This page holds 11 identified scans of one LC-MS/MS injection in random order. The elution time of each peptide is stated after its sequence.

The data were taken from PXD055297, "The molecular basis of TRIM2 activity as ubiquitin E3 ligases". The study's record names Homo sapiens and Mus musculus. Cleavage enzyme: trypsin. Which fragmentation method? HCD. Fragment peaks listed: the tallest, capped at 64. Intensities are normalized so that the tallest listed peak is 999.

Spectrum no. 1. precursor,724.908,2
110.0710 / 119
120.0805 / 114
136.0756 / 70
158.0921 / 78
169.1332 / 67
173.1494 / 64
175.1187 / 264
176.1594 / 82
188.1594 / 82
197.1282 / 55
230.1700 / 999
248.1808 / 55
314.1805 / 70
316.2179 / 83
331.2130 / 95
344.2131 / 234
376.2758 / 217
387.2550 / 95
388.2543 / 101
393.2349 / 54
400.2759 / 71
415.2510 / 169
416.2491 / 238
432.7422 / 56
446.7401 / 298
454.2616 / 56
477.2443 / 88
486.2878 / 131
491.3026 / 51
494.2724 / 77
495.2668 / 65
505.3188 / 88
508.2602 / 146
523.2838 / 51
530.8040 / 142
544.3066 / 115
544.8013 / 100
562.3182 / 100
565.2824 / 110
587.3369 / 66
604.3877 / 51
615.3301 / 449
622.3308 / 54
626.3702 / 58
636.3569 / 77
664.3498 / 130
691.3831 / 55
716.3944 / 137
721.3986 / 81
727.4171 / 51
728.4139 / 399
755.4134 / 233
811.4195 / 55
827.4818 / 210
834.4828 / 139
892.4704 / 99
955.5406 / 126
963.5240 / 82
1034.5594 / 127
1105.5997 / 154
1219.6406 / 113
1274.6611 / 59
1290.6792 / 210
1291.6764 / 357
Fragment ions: 230.17 [whole tag], 615.33 [b4+], 728.41 [b5+], 175.12 [y1+], 344.21 [b1+], 827.48 [b6+], 415.25 [b2+], 1105.60 [y10+], 834.48 [y7+], 716.39 [parent-NH3++], 486.29 [b3+], 1034.56 [y9+], 955.54 [b7+], 387.26 [a2+], 477.24 [y4-NH3+], 316.22 [a1+], 963.52 [y8+], 721.40 [y6+], 158.09 [y1-NH3+], 494.27 [y4+], 136.08 [Y immonium], 314.18 [y3-NH3+], 587.34 [a4+], 622.33 [y5+]
Best hit: [TMT6plex]-NAAEIVQYGVR
Probability correct: 0.99
RT (min): 52.4

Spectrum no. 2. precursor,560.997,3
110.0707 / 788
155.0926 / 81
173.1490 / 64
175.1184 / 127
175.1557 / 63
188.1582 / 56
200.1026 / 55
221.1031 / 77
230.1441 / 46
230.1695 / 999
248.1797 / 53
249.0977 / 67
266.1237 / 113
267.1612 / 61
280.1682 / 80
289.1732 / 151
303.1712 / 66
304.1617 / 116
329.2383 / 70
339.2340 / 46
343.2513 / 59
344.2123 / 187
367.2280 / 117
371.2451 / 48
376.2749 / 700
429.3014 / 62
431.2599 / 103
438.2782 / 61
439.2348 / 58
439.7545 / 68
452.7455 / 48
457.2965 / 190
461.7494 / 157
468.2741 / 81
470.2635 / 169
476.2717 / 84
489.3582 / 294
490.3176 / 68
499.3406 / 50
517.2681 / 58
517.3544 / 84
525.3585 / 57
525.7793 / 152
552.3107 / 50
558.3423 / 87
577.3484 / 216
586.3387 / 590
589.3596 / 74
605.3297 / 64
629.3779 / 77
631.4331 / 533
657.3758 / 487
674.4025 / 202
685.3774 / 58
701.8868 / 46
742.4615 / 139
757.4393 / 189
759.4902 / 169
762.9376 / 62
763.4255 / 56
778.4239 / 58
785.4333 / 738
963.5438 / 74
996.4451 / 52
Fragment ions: 230.17 [whole tag], 110.07 [H immonium], 785.43 [b5+], 376.27 [y1+], 586.34 [b3+], 631.43 [y4+], 657.38 [b4+], 489.36 [y2+], 457.30 [b2+], 757.44 [a5+], 344.21 [b1+], 759.49 [y5+], 461.75 [b6++], 525.78 [b7++], 742.46 [y5-NH3+], 266.12 [QH internal], 558.34 [a3+], 629.38 [a4+], 429.30 [a2+], 517.27 [b7-NH3++], 200.10 [AQ internal], 452.75 [b6-H2O++]
Best hit: [TMT6plex]-NLEAQHQAAIK[TMT6plex]
Probability correct: 0.99
RT (min): 29.3

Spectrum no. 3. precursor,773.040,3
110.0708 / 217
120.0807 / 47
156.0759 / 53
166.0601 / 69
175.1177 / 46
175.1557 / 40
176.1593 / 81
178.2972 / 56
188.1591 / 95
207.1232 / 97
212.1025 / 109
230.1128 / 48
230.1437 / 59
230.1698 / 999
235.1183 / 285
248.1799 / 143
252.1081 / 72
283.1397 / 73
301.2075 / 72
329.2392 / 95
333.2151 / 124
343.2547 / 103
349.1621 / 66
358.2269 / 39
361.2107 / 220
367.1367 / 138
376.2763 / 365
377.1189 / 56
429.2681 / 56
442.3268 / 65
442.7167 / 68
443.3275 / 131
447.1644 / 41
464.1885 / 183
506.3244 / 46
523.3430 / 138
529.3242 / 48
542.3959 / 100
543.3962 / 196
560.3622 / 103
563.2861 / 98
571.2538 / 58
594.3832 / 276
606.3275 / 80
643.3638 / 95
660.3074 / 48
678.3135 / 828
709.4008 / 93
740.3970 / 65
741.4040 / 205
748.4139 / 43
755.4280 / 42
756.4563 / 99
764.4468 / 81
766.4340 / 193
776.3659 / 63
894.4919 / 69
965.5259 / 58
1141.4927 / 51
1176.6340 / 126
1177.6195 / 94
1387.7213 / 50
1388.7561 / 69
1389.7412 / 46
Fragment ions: 230.17 [whole tag], 678.31 [b3+], 376.28 [y1+], 594.38 [y3+], 110.07 [H immonium], 766.43 [y5+], 464.19 [DPHN internal], 367.14 [HND internal], 523.34 [y2+], 1176.63 [y9+], 563.29 [b2+], 709.40 [y4+], 283.14 [PNA internal], 894.49 [y6+], 349.16 [PHN internal], 571.25 [b7++], 965.53 [y7+], 1141.49 [b7+], 660.31 [b3-H2O+], 120.08 [F immonium], 506.32 [y2-NH3+], 748.41 [y5-H2O+]
Best hit: [TMT6plex]-M[Oxidation]WDPHNDPNAQGDAFK[TMT6plex]
Probability correct: 0.95
RT (min): 46.2

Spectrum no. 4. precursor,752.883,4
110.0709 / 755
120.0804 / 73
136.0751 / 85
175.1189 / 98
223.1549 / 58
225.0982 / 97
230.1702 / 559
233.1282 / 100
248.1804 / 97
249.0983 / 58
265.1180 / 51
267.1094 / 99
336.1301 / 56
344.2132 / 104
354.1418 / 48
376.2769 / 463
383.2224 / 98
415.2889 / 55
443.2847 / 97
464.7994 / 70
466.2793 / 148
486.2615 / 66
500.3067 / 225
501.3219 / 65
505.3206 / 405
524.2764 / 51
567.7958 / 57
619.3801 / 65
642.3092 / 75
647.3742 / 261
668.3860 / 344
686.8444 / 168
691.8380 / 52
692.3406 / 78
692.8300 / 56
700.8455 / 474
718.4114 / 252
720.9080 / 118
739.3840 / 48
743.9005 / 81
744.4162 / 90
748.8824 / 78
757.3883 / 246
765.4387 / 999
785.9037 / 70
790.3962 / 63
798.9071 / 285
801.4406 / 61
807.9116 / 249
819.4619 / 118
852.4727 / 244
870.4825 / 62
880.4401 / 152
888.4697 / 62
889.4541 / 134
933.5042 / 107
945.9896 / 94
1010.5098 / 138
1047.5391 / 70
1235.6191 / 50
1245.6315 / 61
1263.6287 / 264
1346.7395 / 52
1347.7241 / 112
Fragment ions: 765.44 [y4+], 110.07 [H immonium], 230.17 [whole tag], 700.85 [b11++], 376.28 [y1+], 505.32 [y2+], 668.39 [y3+], 798.91 [b13-H2O++], 1263.63 [b10+], 647.37 [b4+], 718.41 [b5+], 807.91 [b13++], 757.39 [b12++], 852.47 [y5+], 500.31 [b3+], 880.44 [b14-H2O++], 1010.51 [b16++], 819.46 [b6+], 933.50 [b7+], 344.21 [b1+], 267.11 [EH internal], 383.22 [y4++], 443.28 [b2+], 225.10 [HS internal], 945.99 [b15++], 136.08 [Y immonium], 748.88 [b12-NH3++], 692.34 [b11-H2O++ isotope], 120.08 [F immonium], 1047.54 [b8+], 486.26 [y6-H2O++], 619.38 [a4+], 249.10 [EH-H2O internal], 336.13 [SEH-H2O internal], 415.29 [a2+], 691.84 [b11-H2O++], 265.12 [TY internal], 739.38 [y10-H2O++], 354.14 [SEH internal]
Best hit: [TMT6plex]-NVGFATNNSEHITYLEHSPYEK[TMT6plex]
Probability correct: 0.99
RT (min): 57.8

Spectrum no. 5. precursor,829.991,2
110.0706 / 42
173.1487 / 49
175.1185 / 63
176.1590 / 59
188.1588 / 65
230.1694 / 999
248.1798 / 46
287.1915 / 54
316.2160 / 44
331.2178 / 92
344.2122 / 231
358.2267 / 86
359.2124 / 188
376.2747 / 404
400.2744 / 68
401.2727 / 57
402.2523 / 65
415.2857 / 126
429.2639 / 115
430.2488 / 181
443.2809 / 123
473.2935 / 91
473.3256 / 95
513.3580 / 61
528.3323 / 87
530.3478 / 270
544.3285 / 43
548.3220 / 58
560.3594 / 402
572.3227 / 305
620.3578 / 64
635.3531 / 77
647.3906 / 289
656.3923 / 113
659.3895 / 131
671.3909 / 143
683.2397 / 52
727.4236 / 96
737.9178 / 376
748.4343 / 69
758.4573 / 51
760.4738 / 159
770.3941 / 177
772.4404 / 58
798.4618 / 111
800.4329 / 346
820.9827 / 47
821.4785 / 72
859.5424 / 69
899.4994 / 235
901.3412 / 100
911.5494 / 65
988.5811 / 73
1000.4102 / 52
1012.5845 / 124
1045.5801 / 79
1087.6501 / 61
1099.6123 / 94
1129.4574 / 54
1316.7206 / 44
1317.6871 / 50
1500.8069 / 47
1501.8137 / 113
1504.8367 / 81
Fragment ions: 230.17 [whole tag], 376.27 [y1+], 560.36 [y3+], 800.43 [b5+], 572.32 [b3+], 647.39 [y4+], 899.50 [b6+], 344.21 [b1+], 760.47 [y5+], 671.39 [b4+], 415.29 [a2+], 1012.58 [b7+], 443.28 [b2+], 1099.61 [b8+], 988.58 [y7+], 821.48 [parent-NH3++], 859.54 [y6+], 1087.65 [y8+], 772.44 [a5+], 820.98 [parent-H2O++], 316.22 [a1+], 544.33 [y8++]
Best hit: [TMT6plex]-NVEVEVLSPSK[TMT6plex]
Probability correct: 0.99
RT (min): 60.1

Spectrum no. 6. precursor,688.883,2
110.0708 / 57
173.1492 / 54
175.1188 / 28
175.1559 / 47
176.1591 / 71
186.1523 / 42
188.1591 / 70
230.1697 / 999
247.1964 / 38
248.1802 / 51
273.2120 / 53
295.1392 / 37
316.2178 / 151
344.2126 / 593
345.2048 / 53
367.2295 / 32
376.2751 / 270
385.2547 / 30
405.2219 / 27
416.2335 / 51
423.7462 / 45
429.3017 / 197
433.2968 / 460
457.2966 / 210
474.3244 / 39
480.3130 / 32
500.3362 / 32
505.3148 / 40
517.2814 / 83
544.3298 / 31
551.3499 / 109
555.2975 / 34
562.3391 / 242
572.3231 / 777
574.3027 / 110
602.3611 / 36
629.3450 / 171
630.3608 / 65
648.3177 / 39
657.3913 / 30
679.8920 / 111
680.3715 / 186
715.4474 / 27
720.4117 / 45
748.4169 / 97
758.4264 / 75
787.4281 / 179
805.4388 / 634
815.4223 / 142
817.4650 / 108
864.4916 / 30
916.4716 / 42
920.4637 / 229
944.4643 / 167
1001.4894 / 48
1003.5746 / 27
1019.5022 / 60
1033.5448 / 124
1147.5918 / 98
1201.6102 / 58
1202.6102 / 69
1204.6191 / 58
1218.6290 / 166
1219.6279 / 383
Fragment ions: 230.17 [whole tag], 572.32 [b3+], 805.44 [y5+], 344.21 [b1+], 433.30 [y2+], 376.28 [y1+], 562.34 [y3+], 920.46 [y6+], 457.30 [b2+], 429.30 [a2+], 680.37 [parent-NH3++], 787.43 [y5-H2O+], 629.35 [b4+], 944.46 [b6+], 316.22 [a1+], 815.42 [b5+], 1033.54 [y7+], 748.42 [y4+], 517.28 [y7++], 1001.49 [b7+], 916.47 [a6+], 555.30 [b3-NH3+], 544.33 [a3+]
Best hit: [TMT6plex]-NIDGWEGK[TMT6plex]
Probability correct: 0.99
RT (min): 50.6

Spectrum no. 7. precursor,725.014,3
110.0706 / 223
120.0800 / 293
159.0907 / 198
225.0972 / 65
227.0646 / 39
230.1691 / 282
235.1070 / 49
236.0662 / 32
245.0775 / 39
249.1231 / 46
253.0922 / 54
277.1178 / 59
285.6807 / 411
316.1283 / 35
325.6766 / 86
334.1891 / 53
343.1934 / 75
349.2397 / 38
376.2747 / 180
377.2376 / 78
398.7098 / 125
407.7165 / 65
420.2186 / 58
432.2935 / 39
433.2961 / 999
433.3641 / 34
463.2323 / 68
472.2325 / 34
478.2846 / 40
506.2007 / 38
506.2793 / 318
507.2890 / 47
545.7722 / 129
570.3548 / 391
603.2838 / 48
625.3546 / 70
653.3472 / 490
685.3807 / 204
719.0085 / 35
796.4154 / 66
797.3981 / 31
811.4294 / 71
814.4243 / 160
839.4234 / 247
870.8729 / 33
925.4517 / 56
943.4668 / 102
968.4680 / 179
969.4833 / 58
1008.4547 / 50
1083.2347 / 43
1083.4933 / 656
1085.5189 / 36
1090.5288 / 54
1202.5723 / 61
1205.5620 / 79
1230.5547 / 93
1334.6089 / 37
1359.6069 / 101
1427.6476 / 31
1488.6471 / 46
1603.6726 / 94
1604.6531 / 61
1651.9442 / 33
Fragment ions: 433.30 [y2+], 1083.49 [b6+], 653.35 [b3+], 285.68 [y3++], 570.35 [y3+], 506.28 [b2+], 120.08 [F immonium], 230.17 [whole tag], 839.42 [b4+], 110.07 [H immonium], 685.38 [y4+], 159.09 [W immonium], 376.27 [y1+], 968.47 [b5+], 814.42 [y5+], 545.77 [y7++], 398.71 [y5-H2O++], 943.47 [y6+], 1359.61 [b8+], 1603.67 [b10+], 1230.55 [b7+], 1205.56 [y8+], 377.24 [b1+], 343.19 [y4++], 811.43 [a4+], 625.35 [a3+], 463.23 [y6-H2O++], 796.42 [y5-H2O+], 225.10 [DH-CO internal], 407.72 [y5++], 1202.57 [a7+], 277.12 [EF internal], 925.45 [y6-H2O+], 1090.53 [y7+], 253.09 [DH internal], 334.19 [y4-H2O++], 603.28 [y8++], 1488.65 [b9+], 249.12 [EF-CO internal], 478.28 [a2+], 245.08 [ED internal], 227.06 [ED-H2O internal], 349.24 [a1+], 1334.61 [y9+], 316.13 [WE internal], 719.01 [parent-H2O+++], 472.23 [y6++], 870.87 [b11++], 797.40 [y5-NH3+]
Best hit: [TMT6plex]-FEFWEDFEEDHGK[TMT6plex]
Probability correct: 0.99
RT (min): 85.7

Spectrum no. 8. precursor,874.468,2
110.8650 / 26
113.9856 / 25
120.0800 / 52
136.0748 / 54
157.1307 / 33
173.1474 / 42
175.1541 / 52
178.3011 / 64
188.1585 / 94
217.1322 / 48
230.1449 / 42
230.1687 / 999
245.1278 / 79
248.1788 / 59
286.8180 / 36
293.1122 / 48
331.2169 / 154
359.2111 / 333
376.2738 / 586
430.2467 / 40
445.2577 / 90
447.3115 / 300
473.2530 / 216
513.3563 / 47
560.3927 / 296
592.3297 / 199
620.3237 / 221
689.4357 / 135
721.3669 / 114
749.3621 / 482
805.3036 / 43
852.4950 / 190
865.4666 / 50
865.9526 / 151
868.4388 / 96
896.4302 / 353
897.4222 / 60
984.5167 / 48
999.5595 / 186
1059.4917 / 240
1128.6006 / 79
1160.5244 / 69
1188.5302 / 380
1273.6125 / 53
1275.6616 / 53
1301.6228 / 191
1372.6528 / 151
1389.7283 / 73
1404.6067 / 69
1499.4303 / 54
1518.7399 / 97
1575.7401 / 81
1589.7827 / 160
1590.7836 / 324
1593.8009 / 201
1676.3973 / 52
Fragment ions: 230.17 [whole tag], 376.27 [y1+], 749.36 [b4+], 1188.53 [b7+], 896.43 [b5+], 359.21 [b1+], 447.31 [y2+], 560.39 [y3+], 1059.49 [b6+], 620.32 [b3+], 473.25 [b2+], 592.33 [a3+], 1301.62 [b8+], 852.50 [y5+], 999.56 [y6+], 331.22 [a1+], 865.95 [parent-NH3++], 1372.65 [b9+], 689.44 [y4+], 721.37 [a4+], 868.44 [a5+], 445.26 [a2+], 1128.60 [y7+], 1389.73 [y9+], 136.07 [Y immonium], 1275.66 [y8+], 120.08 [F immonium], 865.47 [parent-H2O++], 293.11 [YE internal]
Best hit: [TMT6plex]-ENFEFYELAK[TMT6plex]
Probability correct: 0.99
RT (min): 79.7

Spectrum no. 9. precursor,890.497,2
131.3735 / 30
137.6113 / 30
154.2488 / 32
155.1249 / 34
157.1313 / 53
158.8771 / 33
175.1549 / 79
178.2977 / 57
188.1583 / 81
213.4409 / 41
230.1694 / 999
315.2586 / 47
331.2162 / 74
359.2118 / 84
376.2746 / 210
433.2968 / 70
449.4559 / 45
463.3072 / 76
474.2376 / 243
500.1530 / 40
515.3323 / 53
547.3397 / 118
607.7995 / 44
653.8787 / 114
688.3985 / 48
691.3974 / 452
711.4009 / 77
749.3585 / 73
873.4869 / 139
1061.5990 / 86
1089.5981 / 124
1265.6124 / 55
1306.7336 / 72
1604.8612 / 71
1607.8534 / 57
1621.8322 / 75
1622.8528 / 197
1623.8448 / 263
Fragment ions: 230.17 [whole tag], 691.40 [y4+], 474.24 [b2+], 376.27 [y1+], 1089.60 [b6+], 653.88 [y8++], 1061.60 [a6+], 359.21 [b1+], 711.40 [y9++], 463.31 [y2+], 331.22 [a1+]
Best hit: [TMT6plex]-EDSGNK[TMT6plex]PMSK[TMT6plex]
Probability correct: 0.98
RT (min): 24.5

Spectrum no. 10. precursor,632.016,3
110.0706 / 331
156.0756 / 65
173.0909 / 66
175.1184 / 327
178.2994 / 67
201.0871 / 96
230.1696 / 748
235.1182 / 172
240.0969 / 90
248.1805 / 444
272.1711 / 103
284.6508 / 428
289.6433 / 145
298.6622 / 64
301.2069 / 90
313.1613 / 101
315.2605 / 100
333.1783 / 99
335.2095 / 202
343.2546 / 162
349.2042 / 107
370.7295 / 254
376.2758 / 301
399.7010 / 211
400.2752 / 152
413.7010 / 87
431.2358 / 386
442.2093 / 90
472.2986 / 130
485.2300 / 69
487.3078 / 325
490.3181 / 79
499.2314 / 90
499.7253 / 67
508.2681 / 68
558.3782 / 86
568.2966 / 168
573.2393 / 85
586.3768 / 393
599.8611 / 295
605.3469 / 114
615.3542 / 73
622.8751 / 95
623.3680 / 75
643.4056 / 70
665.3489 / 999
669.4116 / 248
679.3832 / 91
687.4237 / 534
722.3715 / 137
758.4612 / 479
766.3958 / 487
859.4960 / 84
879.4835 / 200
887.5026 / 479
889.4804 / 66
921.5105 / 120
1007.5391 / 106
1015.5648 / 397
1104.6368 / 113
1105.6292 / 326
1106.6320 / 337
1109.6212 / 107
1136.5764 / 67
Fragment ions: 665.35 [y7+], 230.17 [whole tag], 687.42 [b5+], 766.40 [y8+], 887.50 [b7+], 758.46 [b6+], 284.65 [y6++], 1015.56 [b8+], 586.38 [b4+], 431.24 [y5+], 110.07 [H immonium], 175.12 [y1+], 487.31 [b3+], 669.41 [b5-H2O+], 879.48 [y9+], 235.12 [PH internal], 568.30 [y6+], 400.28 [b2+], 1007.54 [y10+], 333.18 [y7++], 201.09 [AE internal], 558.38 [a4+], 1136.58 [y11+], 173.09 [TA internal]
Best hit: [TMT6plex]-GLSVTAEQITPHGAGAR
Probability correct: 0.98
RT (min): 45.2

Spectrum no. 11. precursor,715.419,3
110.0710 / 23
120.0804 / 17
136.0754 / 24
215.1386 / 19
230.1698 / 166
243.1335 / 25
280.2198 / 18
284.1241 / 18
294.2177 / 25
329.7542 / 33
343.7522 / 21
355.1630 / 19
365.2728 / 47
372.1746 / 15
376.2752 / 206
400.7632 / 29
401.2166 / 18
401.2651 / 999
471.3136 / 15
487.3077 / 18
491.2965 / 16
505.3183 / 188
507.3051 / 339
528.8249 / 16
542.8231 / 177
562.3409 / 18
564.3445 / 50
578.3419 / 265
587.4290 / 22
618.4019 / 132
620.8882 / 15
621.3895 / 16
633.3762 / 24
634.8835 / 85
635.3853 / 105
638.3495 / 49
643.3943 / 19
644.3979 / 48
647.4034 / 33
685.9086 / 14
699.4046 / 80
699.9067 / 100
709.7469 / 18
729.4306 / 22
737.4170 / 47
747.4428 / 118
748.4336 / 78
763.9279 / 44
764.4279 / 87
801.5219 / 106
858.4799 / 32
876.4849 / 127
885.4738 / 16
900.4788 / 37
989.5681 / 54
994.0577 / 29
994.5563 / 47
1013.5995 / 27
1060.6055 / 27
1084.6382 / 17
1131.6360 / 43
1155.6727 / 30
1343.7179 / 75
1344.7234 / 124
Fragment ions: 401.27 [b3++], 507.31 [b5++], 578.34 [b7++], 376.28 [y1+], 505.32 [y2+], 542.82 [b6++], 230.17 [whole tag], 618.40 [y3+], 876.48 [y5+], 747.44 [y4+], 801.52 [b3+], 635.39 [b8++ isotope], 699.91 [b9++ isotope], 634.88 [b8++], 699.40 [b9++], 1343.72 [y10+], 989.57 [y6+], 763.93 [b10++], 1131.64 [y8+], 858.48 [y5-H2O+], 1155.67 [b7+], 1013.60 [b5+], 1060.61 [y7+], 294.22 [b1++], 243.13 [LE internal], 587.43 [b1+], 729.43 [y4-H2O+], 343.75 [b2++], 215.14 [LE-CO internal], 355.16 [PDAA internal], 487.31 [y2-H2O+], 284.12 [PDA internal], 709.75 [parent-NH3+++], 1084.64 [b6+], 372.17 [LEE internal]
Best hit: [TMT6plex]-K[TMT6plex]VDPDAALEELEK[TMT6plex]
Probability correct: 0.99
Further peaks fit a co-eluting peptide: [TMT6plex]-GFGFVYFQSHDAADK[TMT6plex], 3+, precursor 716.37. Ions: 562.34 [y3+], 633.38 [y4+], 638.35 [b4+], 737.42 [b5+], 900.48 [b6+]
RT (min): 72.9